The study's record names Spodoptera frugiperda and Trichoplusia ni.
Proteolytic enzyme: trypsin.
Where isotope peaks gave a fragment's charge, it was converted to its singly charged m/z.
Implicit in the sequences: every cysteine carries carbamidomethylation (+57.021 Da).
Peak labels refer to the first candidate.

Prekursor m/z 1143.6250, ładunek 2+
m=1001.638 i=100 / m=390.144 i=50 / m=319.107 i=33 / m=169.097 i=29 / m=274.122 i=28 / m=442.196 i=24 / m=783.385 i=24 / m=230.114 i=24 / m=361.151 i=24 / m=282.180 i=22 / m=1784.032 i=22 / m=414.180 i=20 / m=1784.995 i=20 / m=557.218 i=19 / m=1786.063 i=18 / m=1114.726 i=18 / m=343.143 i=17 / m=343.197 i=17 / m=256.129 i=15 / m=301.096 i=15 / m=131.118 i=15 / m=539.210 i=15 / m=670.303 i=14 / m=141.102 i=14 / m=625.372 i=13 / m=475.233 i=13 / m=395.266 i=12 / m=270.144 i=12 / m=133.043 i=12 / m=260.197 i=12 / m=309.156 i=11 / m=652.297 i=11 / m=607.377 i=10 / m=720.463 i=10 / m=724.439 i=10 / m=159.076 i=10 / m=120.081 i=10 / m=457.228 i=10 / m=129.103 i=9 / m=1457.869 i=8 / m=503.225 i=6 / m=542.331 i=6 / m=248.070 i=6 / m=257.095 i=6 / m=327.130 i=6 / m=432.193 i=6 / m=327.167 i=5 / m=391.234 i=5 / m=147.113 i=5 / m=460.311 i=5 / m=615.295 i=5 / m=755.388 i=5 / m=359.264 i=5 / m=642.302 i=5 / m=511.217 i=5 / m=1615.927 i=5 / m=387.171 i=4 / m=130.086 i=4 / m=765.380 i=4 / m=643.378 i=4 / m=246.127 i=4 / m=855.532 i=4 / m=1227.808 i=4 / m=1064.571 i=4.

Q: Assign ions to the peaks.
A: 147.113: y1 +K; 260.197: y2 +L; 359.264: y3 +V; 460.311: y4 +T; 607.377: y5 +F; 720.463: y6 +I; 1001.638: y9 +PAL; 1114.726: y10 +L; 1227.808: y11 +L; 1457.869: y13 +DD; 1615.927: y15 +SA; 1784.032: y17 +PA; 274.122: b2 +LC; 361.151: b3 +S; 432.193: b4 +A; 503.225: b5 +A; 129.103: y1-H2O; 130.086: y1-NH3; 343.143: b3-H2O; 414.180: b4-H2O; 246.127: a2; 475.233: a5; 230.114: int. SAA; 256.129: int. PAS; 282.180: int. LPA; 301.096: int. CSA-H2O; 319.107: int. CSA; 327.167: int. SAAP; 390.144: int. CSAA; 395.266: int. LLPA; 442.196: int. PASAD; 457.228: int. DDLL; 542.331: int. PALIF; 557.218: int. PASADD; 643.378: int. PALIFT; 120.081: imm(F); 133.043: imm(C(cam))

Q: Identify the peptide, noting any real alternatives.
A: LCSAAPASADDLLPALIFTVLK, probability 0.99

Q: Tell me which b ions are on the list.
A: b2, b3, b4 and b5.

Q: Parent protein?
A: Rab5 GDP/GTP exchange factor isoform X1 (LOC118266918, A0A9R0EI99, Spodoptera frugiperda), residues 315 to 336 (not unique: other genes encoding it, 1).